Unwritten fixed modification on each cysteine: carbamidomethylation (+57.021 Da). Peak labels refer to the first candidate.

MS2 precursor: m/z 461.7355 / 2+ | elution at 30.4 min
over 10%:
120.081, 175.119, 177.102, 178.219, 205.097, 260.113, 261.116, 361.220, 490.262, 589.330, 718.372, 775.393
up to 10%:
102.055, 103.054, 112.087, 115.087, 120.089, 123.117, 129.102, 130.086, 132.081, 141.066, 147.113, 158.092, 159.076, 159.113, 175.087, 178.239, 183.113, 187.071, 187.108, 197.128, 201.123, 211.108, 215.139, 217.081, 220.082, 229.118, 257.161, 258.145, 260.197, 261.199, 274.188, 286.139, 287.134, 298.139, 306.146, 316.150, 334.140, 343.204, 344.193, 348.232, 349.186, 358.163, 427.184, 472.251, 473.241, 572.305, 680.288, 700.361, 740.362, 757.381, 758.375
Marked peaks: 120.08 (F immonium); 775.39 (y7); 589.33 (y5); 490.26 (y4); 205.10 (b2); 361.22 (y3); 175.12 (y1); 718.37 (y6); 177.10 (a2); 102.06 (E immonium); 334.14 (b3); 187.07 (int(GE)); 472.25 (y4-H2O); 201.12 (int(EV-CO)); 344.19 (y3-NH3); 158.09 (y1-NH3); 229.12 (int(EV)); 257.16 (y2-NH3); 757.38 (y7-H2O); 700.36 (y6-H2O); 286.14 (int(GEV)); 187.11 (int(SV)); 274.19 (y2); 298.14 (int(VES-H2O)); 758.38 (y7-NH3); 159.11 (int(SV-CO)); 316.15 (int(VES)); 159.08 (int(GE-CO)); 306.15 (a3); 211.11 (int(EV-H2O)); 112.09 (R-NH3 immonium); 572.31 (y5-NH3); 217.08 (int(ES)); 358.16 (int(EVE))
ID: FGEVESVR (confident)
Modifications: none
Chemical formula: C40H63N11O14
Theoretical neutral mass: 921.4556 Da
Precursor mass error: +0.9 ppm
Matched intensity: 79%
Bonds covered: 7 of 7
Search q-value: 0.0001
Stretches of unproven order: none

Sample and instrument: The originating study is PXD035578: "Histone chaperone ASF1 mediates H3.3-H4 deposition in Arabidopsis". Species of origin: Arabidopsis thaliana. Sample details: strain: Col-0; method: IP-MS, 140 min gradient, Orbitrap. Digestion: trypsin. Fragmentation type: HCD.